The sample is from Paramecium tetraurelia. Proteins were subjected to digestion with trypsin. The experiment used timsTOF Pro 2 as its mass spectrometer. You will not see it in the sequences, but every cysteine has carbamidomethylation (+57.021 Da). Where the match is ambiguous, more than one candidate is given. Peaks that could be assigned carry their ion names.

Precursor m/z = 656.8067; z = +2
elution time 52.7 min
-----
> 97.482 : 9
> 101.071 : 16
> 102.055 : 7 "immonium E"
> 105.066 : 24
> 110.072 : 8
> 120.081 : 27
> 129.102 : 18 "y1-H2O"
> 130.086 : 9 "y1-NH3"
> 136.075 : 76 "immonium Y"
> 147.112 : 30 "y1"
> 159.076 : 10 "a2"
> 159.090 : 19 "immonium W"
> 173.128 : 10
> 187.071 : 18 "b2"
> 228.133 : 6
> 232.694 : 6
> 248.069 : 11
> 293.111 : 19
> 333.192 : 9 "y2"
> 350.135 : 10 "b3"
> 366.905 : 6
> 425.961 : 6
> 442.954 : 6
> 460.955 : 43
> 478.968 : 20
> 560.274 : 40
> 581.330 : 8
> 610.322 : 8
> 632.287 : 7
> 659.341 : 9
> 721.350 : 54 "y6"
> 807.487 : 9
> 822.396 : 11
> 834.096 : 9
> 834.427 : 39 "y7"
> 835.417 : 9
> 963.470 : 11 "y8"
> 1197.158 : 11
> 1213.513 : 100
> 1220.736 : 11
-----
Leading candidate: GEYEISSDVWK 99%
Chemical formula: C59H85N13O21
Monoisotopic mass: 1311.5983 Da
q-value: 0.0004
Protein's organism: Paramecium tetraurelia